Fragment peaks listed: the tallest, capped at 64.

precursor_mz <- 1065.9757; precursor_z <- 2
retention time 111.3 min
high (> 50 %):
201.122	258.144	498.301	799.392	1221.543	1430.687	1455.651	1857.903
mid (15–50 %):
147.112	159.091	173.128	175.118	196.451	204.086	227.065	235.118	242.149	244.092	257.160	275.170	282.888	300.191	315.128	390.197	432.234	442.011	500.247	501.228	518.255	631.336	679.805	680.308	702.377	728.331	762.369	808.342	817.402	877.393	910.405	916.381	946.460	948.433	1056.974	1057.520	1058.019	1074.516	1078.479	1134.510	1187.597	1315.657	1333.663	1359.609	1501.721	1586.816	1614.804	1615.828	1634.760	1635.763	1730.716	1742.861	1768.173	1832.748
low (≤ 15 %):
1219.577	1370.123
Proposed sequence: SIVTDC(cam)PHSWADC(cam)VAWAR [0.99]
Molecular formula: C92H135N27O28S2
Monoisotopic mass: 2129.9411 Da
Mass error: -2.0 ppm
Backbone bonds with an ion: 13 of 17
Source protein: E1 ubiquitin-activating enzyme (uba1, A0A671UQN0)
Position in protein: 727-744
Taxon: Sparus aurata
Peak assignments:
  175.118 y(1)
  432.234 y(3)
  762.369 y(6)
  877.393 y(7)
  948.433 y(8)
  1134.510 y(9)
  1221.543 y(10)
  679.805 y(11)²⁺
  1455.651 y(12)
  728.331 y(12)²⁺
  808.342 y(13)²⁺
  1730.716 y(14)
  916.381 y(15)²⁺
  201.122 b(2)
  300.191 b(3)
  910.405 b(8)
  173.128 a(2)
  1056.974 p-H2O²⁺
  159.091 imm W
  680.308 y(11)²⁺ iso1
Looks chimeric with: RLLDGEDFQLQDALQDQK (2+, m/z 1066.53): y(1) 147.112, y(2) 275.170, y(3) 390.197, b(4) 498.301, y(4) 518.255, y(5) 631.336, y(6) 702.377, b(7) 799.392, y(7) 817.402, b(8) 946.460, b(9) 1074.516, b(10) 1187.597, b(11) 1315.657, y(11) 1333.663, b(12) 1430.687, b(13) 1501.721, b(14) 1614.804, y(14) 1634.760, b(15) 1742.861

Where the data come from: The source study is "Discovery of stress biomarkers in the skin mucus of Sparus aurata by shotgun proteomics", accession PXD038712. The sample is from Sparus aurata. Experimental condition: material: skin mucus; treatment: hypoxia. The digesting enzyme was trypsin. Mass spectrometer: Q Exactive.